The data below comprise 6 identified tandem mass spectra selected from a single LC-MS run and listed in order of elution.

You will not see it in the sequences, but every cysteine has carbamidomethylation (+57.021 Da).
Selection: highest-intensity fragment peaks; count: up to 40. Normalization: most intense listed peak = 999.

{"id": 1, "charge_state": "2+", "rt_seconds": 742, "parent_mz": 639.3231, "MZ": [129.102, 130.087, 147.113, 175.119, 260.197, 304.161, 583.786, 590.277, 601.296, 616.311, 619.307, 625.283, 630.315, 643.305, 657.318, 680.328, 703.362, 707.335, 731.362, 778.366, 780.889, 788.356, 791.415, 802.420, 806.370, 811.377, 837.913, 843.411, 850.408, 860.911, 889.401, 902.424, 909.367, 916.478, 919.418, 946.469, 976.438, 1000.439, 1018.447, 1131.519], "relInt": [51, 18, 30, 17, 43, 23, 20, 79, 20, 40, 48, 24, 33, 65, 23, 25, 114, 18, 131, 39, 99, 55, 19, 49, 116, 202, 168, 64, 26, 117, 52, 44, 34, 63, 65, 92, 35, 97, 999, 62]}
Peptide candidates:
1. EVREEYPDIK [probable]
Chemical formula: C56H88N14O20 | Protein match: Isopropylmalate dehydrogenase-like domain-containing protein (PPAR00522_LOCUS17778, A0A7S0VFD1)
Fragment assignments:
129.102: y1-H2O
130.087: y1-NH3
147.113: y1
260.197: y2
630.315: precursor-H2O++
643.305: b5
788.356: b6-H2O
806.370: b6
1000.439: b8-H2O
1018.447: b8

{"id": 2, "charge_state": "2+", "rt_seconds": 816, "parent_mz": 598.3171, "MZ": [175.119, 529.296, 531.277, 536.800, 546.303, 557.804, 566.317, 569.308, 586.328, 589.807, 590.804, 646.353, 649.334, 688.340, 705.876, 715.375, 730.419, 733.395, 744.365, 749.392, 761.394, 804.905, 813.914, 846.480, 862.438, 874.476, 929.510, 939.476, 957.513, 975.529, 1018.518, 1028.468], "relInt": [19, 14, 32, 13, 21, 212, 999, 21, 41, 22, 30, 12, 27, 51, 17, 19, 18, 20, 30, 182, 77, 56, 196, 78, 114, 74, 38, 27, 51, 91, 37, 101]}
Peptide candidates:
1. RIFEGSALM[+15.9949]R [probable]
Chemical formula: C51H86N16O15S
Fragment assignments:
175.119: y1
546.303: b4
566.317: precursor-CH4SO++
586.328: y6-CH4SO
589.807: precursor-NH3++
715.375: y7-CH4SO
733.395: a7
744.365: b7-NH3
761.394: b7
846.480: a8
862.438: y8-CH4SO
874.476: b8
957.513: b9-CH4SO
975.529: y9-CH4SO

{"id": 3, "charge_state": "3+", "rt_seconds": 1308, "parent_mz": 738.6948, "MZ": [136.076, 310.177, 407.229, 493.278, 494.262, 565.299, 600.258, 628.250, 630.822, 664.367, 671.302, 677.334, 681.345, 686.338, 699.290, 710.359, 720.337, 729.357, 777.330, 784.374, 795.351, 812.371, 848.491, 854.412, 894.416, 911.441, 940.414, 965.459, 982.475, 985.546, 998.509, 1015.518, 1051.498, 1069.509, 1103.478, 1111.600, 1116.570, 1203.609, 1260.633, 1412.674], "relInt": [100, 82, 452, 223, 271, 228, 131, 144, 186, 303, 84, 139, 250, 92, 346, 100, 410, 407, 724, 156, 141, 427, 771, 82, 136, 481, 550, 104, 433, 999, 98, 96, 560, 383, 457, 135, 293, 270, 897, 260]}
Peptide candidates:
1. AIQNSCKPVIYYGGGCLDAK [probable]
Chemical formula: C96H152N26O30S2 | Protein match: Acetolactate synthase (PPAR00522_LOCUS22260, A0A7S0YXN6)
Fragment assignments:
136.076: immonium Y
710.359: b12-H2O++
720.337: y7
784.374: b7-H2O
894.416: y16++
940.414: y9
998.509: b9
1103.478: y10
1111.600: b10
1412.674: y13

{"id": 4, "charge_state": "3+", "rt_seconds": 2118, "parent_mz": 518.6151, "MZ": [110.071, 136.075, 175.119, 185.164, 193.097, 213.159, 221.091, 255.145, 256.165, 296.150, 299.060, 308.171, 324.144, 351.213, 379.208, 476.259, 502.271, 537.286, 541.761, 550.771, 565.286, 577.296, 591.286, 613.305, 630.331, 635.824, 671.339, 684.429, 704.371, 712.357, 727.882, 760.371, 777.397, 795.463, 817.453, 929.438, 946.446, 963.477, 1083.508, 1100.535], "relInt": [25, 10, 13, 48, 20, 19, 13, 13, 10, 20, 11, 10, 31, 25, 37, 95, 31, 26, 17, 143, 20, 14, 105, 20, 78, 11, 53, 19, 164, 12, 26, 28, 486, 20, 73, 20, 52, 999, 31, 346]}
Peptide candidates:
1. VLAAVHWFQNNVR [secure]
Chemical formula: C72H108N22O17 | Protein match: GST N-terminal domain-containing protein (PPAR00522_LOCUS17437, A0A7S0VEM9)
Fragment assignments:
110.071: immonium H
175.119: y1
185.164: a2
213.159: b2
256.165: int LAA
296.150: int HW-CO
308.171: int AVH
324.144: int HW
379.208: int AAVH
502.271: y4
550.771: y8++
613.305: y5-NH3
630.331: y5
635.824: y10++
671.339: y11++
727.882: y12++
760.371: y6-NH3
777.397: y6
946.446: y7-NH3
963.477: y7
1083.508: y8-NH3
1100.535: y8

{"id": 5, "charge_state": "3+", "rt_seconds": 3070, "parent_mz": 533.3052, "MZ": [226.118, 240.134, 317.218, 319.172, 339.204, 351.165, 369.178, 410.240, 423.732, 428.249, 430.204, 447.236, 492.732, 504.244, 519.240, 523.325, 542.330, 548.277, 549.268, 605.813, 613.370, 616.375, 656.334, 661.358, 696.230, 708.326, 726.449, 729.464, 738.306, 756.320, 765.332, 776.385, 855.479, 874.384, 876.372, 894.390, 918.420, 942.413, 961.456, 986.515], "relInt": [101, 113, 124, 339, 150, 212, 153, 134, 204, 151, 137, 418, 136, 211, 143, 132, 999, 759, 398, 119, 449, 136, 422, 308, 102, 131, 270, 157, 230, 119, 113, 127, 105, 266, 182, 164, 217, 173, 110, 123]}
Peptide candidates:
1. VALASVAMELAPQLGK [probable]
Chemical formula: C71H124N18O21S | Protein match: TOG domain-containing protein (PPAR00522_LOCUS3830, A0A7S0Y9B7)
Fragment assignments:
317.218: y3
339.204: int PQL
410.240: int LAPQ
428.249: y8++
523.325: b6-H2O
542.330: y5
613.370: y6
726.449: y7
855.479: y8
986.515: y9

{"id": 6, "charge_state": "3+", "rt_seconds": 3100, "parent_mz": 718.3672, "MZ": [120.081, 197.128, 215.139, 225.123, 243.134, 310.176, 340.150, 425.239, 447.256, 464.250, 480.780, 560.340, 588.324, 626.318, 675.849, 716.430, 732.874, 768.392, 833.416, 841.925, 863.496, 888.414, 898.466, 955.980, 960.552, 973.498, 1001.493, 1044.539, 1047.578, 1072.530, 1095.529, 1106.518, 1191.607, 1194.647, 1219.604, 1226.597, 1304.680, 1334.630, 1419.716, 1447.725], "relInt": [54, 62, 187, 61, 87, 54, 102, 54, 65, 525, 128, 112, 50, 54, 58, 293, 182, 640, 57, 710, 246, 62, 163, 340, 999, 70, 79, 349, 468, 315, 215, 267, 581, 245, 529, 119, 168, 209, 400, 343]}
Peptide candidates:
1. ELDLFANVRPCFNLPGYK [secure]
Chemical formula: C99H149N25O27S | Protein match: Isopropylmalate dehydrogenase-like domain-containing protein (PPAR00522_LOCUS17778, A0A7S0VFD1)
Fragment assignments:
120.081: immonium F
215.139: a2
225.123: b2-H2O
243.134: b2
310.176: y2
340.150: b3-H2O
464.250: y4
626.318: y10++
675.849: y11++
732.874: y12++
768.392: y13++
833.416: y14-NH3++
841.925: y14++
898.466: y15++
955.980: y16++
1095.529: y9
1447.725: y12-NH3

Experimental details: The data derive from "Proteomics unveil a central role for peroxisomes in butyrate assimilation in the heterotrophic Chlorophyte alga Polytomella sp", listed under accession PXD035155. Species of origin: Polytomella sp. SAG 198.80. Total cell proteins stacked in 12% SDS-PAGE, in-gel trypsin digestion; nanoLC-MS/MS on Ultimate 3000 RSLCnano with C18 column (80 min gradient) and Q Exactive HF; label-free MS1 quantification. Proteolysis was carried out with trypsin. The measurements were made on Q Exactive HF.